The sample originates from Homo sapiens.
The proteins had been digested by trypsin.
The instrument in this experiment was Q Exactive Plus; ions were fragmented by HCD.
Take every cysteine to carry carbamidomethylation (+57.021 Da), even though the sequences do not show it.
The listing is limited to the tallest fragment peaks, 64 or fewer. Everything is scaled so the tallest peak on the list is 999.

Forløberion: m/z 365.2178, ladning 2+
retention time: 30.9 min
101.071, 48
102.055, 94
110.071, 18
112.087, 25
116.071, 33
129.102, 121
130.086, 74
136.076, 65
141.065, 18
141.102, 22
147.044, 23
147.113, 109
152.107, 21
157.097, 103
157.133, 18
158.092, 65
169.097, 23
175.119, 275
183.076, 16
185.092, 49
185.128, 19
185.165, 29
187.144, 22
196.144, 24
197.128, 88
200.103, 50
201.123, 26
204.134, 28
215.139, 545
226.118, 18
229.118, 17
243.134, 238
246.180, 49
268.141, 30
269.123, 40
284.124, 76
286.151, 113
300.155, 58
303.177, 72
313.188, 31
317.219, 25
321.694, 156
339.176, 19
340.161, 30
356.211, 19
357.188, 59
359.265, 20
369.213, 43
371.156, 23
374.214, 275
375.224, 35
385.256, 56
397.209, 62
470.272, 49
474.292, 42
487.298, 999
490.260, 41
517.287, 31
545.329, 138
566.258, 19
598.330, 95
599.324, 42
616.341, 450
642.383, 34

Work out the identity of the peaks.
- y1, 175.12
- y3, 303.18
- y4, 374.21
- y5, 487.30
- y6, 616.34
- b2, 243.13
- y1-NH3, 158.09
- y3-NH3, 286.15
- y4-NH3, 357.19
- y5-NH3, 470.27
- y6-H2O, 598.33
- a2, 215.14
- int LA-CO, 157.13
- int LA, 185.13
- int AGA, 200.10
- int LAGA, 313.19
- imm. E, 102.06
- imm. R-NH3, 112.09

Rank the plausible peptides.
LELAGAR
Posterior probability: 99%
Probable co-eluting peptide: SPADIVK (2+, m/z 365.21): y1 147.11, b2 185.09, y2 246.18, y3 359.27, b4 371.16, y4 474.29, y5 545.33, y6 642.38